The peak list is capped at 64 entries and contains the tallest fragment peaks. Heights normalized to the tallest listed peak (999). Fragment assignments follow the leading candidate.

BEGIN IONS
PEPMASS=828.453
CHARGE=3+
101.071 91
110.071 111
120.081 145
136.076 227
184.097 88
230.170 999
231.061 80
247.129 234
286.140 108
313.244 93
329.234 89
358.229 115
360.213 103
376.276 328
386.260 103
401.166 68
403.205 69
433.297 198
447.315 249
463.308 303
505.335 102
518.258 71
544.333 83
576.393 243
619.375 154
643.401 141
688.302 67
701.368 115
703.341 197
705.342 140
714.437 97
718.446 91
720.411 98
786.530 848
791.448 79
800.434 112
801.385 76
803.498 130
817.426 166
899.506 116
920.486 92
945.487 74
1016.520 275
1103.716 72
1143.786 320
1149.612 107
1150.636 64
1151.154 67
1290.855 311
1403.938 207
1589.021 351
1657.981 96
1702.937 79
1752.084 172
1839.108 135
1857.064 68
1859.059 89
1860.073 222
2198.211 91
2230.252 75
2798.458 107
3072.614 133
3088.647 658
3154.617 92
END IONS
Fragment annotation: cleaved tag (230.170) | y5+ (786.530) | y10+ (1589.021) | y1+ (376.276) | y6+ (1143.786) | y7+ (1290.855) | y2+ (463.308) | y3+ (576.393) | imm. Y (136.076) | y8+ (1403.938) | y11+ (1752.084) | imm. F (120.081) | y12+ (1839.108) | b3+ (286.140) | y15+ (2198.211) | imm. Q (101.071) | b4+ (401.166)
Match: DGIDDESYGQIFK[TMT6plex]PIISK[TMT6plex]
ID confidence: very high, 99%
Theoretical neutral mass: 2482.3361 Da | Explained intensity: 45% | Bond coverage: 12 of 17 | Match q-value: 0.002 | Observed mass: 2482.337 Da | Residues whose order the peaks leave open: D1-I3, D5-E6, G9-Q10, P14-I15

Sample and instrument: Species of origin: Homo sapiens. Sample details: material: esophageal biopsy; multiplexed: Barrett's esophagus, paired adjacent normal and non-Barrett's control biopsies. The peptides result from digestion with trypsin. Recorded on Q Exactive HF-X. Where isotope peaks gave a fragment's charge, it was converted to its singly charged m/z.